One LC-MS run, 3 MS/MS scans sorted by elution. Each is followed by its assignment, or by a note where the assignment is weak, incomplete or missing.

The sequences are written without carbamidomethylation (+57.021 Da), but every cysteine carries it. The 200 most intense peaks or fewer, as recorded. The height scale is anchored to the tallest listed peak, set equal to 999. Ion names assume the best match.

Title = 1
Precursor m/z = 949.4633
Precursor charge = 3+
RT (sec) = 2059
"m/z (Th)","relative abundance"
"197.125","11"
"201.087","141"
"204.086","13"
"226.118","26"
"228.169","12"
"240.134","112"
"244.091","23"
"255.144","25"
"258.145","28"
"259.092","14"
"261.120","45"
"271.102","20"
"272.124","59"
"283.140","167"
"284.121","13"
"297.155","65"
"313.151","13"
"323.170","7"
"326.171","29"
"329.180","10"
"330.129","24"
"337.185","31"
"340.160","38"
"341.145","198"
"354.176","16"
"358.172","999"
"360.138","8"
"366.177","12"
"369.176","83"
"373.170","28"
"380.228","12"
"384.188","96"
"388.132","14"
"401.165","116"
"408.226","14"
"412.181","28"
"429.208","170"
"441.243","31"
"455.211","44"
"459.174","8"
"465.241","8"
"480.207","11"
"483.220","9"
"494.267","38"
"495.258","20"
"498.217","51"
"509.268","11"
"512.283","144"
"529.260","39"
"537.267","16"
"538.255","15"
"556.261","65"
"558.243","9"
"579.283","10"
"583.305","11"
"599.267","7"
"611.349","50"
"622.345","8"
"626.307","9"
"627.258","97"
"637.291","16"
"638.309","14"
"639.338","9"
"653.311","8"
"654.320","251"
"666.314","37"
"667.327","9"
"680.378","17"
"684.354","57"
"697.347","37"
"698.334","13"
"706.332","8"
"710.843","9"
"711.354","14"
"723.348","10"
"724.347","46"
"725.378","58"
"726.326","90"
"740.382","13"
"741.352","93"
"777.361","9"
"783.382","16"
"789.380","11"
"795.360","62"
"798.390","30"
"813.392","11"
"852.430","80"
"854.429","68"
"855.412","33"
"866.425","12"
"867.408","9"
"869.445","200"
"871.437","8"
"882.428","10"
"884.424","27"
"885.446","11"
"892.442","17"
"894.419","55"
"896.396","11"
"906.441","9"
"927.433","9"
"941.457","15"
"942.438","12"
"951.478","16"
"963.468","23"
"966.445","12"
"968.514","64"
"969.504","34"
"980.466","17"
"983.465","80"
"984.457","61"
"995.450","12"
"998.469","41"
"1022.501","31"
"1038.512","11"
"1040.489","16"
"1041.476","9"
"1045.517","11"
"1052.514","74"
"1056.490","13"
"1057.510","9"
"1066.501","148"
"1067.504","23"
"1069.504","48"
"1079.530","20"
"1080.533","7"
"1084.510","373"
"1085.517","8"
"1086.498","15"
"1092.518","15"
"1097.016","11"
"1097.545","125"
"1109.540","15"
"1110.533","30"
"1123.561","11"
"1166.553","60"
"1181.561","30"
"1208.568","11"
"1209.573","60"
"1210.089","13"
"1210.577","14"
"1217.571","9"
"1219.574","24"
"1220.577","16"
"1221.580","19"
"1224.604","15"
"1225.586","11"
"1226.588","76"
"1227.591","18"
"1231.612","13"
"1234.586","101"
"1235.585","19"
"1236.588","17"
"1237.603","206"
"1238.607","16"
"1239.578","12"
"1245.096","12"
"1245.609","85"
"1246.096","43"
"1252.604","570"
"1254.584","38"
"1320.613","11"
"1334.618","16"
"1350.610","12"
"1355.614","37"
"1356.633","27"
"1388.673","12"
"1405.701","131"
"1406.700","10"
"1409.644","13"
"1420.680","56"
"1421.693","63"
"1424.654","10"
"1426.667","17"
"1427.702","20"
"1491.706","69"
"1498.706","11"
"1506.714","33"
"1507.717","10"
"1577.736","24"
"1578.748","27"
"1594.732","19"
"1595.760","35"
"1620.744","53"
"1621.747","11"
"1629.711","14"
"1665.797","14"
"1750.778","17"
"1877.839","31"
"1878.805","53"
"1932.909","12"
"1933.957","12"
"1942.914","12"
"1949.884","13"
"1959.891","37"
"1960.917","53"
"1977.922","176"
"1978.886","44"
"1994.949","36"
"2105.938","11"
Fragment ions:
| m/z | ion |
|---|---|
| 261.120 | y3 +ANG |
| 358.172 | y4 +P |
| 429.208 | y5 +A |
| 654.320 | y8 +PGA |
| 741.352 | y9 +S |
| 869.445 | y10 +K |
| 968.514 | y11 +V |
| 1097.545 | y12 +E |
| 1226.588 | y13 +E |
| 1426.667 | y15 +AE |
| 1665.797 | y18 +APA |
| 201.087 | b2 +AE |
| 272.124 | b3 +A |
| 401.165 | b4 +E |
| 529.260 | b5 +K |
| 626.307 | b6 +P |
| 725.378 | b7 +V |
| 854.429 | b8 +E |
| 983.465 | b9 +E |
| 1084.510 | b10 +T |
| 1181.561 | b11 +P |
| 1252.604 | b12 +A |
| 1420.680 | b14 +PA |
| 710.843 | b14++ |
| 1977.922 | b19 |
| 1097.016 | b21++ +KS |
| 1209.573 | b24++ +PGA |
| 1245.096 | b25++ +A |
| 244.091 | y3-NH3 |
| 340.160 | y4-H2O |
| 341.145 | y4-NH3 |
| 412.181 | y5-NH3 |
| 483.220 | y6-NH3 |
| 637.291 | y8-NH3 |
| 723.348 | y9-H2O |
| 951.478 | y11-NH3 |
| 1409.644 | y15-NH3 |
| 1577.736 | y17-NH3 |
| 789.380 | y17-NH3++ |
| 966.445 | b9-NH3 |
| 1066.501 | b10-H2O |
| 1234.586 | b12-H2O |
| 1959.891 | b19-H2O |
| 1960.917 | b19-NH3 |
| 980.466 | b19-H2O++ |
| 373.170 | a4 |
| 1224.604 | a12 |
| 226.118 | internal-PGA |
| 228.169 | internal-VK |
| 240.134 | internal-APA |
| 258.145 | internal-EK |
| 259.092 | internal-EE |
| 283.140 | internal-PAN |
| 297.155 | internal-PGAA |
| 313.151 | internal-SPGA |
| 326.171 | internal-PVE |
| 329.180 | internal-AEK |
| 330.129 | internal-EAE |
| 337.185 | internal-PAPA |
| 354.176 | internal-APAN |
| 360.138 | internal-EET |
| 369.176 | internal-PAAE |
| 388.132 | internal-EEE |
| 408.226 | internal-PAPAA |
| 455.211 | internal-PVEE |
| 459.174 | internal-AEEE |
| 465.241 | internal-PGAAPA |
| 498.217 | internal-PAAEE |
| 537.267 | internal-PAPAAE |
| 556.261 | internal-PVEET |
| 627.258 | internal-PAAEEE |
| 653.311 | internal-PVEETP |
| 1067.504 | b10-H2O isotope |
| 1085.517 | b10 isotope |
| 1227.591 | y13 isotope |
| 1235.585 | b12-H2O isotope |
| 1236.588 | b12-H2O 2nd isotope |
| 1421.693 | b14 isotope |
| 1578.748 | y17-NH3 isotope |
Possible sequences:
1) AEAEKPVEETPAPAAEEEVKSPGAAPANG, probability 99%
Protein's organism: Sordaria macrospora
Neutral mass: 2845.368 Da

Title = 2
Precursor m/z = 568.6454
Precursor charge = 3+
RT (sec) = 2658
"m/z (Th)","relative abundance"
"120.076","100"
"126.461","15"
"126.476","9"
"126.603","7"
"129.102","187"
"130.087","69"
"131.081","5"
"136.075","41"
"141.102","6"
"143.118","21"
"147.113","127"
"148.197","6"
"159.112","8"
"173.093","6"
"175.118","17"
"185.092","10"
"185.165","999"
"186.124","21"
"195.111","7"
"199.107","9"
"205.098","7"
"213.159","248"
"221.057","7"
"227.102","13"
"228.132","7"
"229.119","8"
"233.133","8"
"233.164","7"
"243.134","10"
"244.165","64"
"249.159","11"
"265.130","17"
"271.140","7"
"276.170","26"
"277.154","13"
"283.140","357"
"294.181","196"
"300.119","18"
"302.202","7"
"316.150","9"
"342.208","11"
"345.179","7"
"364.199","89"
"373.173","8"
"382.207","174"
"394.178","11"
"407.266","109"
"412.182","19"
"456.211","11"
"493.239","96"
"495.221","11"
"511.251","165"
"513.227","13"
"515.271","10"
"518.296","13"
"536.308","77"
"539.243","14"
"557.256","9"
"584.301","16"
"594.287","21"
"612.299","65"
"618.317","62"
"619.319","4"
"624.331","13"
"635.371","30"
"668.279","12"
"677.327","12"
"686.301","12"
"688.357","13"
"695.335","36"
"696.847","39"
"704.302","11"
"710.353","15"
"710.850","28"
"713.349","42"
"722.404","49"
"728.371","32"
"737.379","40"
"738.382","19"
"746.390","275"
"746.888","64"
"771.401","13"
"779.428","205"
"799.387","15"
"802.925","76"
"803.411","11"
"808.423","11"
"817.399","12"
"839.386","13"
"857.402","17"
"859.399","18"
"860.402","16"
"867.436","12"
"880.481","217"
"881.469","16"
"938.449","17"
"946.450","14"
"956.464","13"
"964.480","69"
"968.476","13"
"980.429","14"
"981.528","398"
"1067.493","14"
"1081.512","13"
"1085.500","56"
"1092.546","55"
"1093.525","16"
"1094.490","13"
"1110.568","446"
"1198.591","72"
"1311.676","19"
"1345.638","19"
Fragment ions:
| m/z | ion |
|---|---|
| 147.113 | y1 +K |
| 294.181 | y2 +F |
| 407.266 | y3 +L |
| 536.308 | y4 +E |
| 635.371 | y5 +V |
| 722.404 | y6 +S |
| 779.428 | y7 +G |
| 880.481 | y8 +T |
| 981.528 | y9 +T |
| 1110.568 | y10 +E |
| 696.847 | y13++ +D(-h2o)GK |
| 746.390 | y14++ +V |
| 802.925 | y15++ +I |
| 213.159 | b2 +VI |
| 129.102 | y1-H2O |
| 130.087 | y1-NH3 |
| 276.170 | y2-H2O |
| 277.154 | y2-NH3 |
| 518.296 | y4-H2O |
| 1092.546 | y10-H2O |
| 1093.525 | y10-NH3 |
| 737.379 | y14-H2O++ |
| 185.165 | a2 |
| 186.124 | internal-GK |
| 229.119 | internal-VE |
| 243.134 | internal-EL |
| 283.140 | internal-D(-h2o)GK |
| 316.150 | internal-SVE |
| 345.179 | internal-TGSV |
| 373.173 | internal-GSVE |
| 382.207 | internal-VD(-h2o)GK |
| 412.182 | internal-D(-h2o)GKE |
| 746.888 | y14++ isotope |
Possible sequences:
1) VIVD(-h2o)GKETTGSVELFK, probability 70%
2) VIVDGKE(-h2o)TTGSVELFK, probability 5%
The peaks do not settle the modification site.
Neutral mass: 1702.914 Da

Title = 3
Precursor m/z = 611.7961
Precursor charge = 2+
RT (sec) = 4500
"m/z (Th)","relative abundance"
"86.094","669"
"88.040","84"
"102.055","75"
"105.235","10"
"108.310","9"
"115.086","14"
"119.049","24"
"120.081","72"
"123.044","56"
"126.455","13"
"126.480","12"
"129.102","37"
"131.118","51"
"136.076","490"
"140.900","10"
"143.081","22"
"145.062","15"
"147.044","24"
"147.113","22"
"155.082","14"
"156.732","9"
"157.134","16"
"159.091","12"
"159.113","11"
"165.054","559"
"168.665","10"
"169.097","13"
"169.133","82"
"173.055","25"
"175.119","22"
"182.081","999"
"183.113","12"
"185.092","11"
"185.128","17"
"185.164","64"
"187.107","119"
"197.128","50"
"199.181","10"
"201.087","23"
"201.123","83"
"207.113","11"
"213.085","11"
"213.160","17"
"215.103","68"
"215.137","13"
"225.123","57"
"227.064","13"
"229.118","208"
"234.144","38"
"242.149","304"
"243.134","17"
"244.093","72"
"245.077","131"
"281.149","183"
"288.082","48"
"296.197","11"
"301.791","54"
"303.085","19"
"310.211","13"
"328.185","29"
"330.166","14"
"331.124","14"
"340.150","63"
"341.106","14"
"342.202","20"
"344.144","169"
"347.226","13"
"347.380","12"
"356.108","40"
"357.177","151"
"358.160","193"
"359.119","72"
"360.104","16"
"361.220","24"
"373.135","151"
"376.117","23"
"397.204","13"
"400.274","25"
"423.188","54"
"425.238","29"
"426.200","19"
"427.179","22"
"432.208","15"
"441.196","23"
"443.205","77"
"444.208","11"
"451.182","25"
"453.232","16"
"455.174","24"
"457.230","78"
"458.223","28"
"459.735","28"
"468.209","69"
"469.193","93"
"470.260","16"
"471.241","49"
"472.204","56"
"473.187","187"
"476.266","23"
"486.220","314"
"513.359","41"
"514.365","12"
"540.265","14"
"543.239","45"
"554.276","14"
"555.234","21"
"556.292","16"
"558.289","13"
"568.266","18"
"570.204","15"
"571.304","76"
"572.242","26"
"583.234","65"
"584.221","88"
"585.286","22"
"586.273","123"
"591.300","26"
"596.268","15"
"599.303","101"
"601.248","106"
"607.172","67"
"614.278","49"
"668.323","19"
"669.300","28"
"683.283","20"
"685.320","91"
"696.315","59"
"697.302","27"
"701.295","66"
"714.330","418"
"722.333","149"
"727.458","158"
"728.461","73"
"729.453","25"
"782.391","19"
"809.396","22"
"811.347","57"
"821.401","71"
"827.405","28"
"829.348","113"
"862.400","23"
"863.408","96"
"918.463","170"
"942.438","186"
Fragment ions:
| m/z | ion |
|---|---|
| 182.081 | y1 +Y |
| 281.149 | y2 +V |
| 242.149 | b2 +IQ |
| 357.177 | b3 +D |
| 486.220 | b4 +E |
| 599.303 | b5 +L |
| 714.330 | b6 +D |
| 827.405 | b7 +L |
| 942.438 | b8 +D |
| 225.123 | b2-NH3 |
| 340.150 | b3-NH3 |
| 468.209 | b4-H2O |
| 469.193 | b4-NH3 |
| 696.315 | b6-H2O |
| 697.302 | b6-NH3 |
| 809.396 | b7-H2O |
| 458.223 | a4 |
| 571.304 | a5 |
| 187.107 | internal-DV-CO |
| 201.123 | internal-LD-CO |
| 215.103 | internal-DV |
| 215.137 | internal-EL-CO |
| 227.064 | internal-DE-H2O |
| 229.118 | internal-LD |
| 243.134 | internal-EL |
| 244.093 | internal-QD |
| 245.077 | internal-DE |
| 328.185 | internal-LDV |
| 342.202 | internal-LDL |
| 344.144 | internal-DLD |
| 358.160 | internal-DEL |
| 373.135 | internal-QDE |
| 457.230 | internal-LDLD |
| 471.241 | internal-ELDL |
| 473.187 | internal-DELD |
| 86.094 | Imm-L/I |
| 88.040 | Imm-D |
| 102.055 | Imm-E |
| 136.076 | Imm-Y |
Possible sequences:
1) IQDELDLDVY, probability 99%
Protein's organism: Sordaria macrospora
Neutral mass: 1221.578 Da

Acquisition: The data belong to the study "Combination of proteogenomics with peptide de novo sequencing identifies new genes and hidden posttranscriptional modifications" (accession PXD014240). The sample was prepared from Sordaria macrospora. Recorded for this sample: strain: R19027 (wild type); genotype: wild type; genome: PRJNA391581; material: mycelium; time: 7 days; medium: BMM liquid medium; method: trypsin digestion, pH 8. Proteins were proteolysed with trypsin.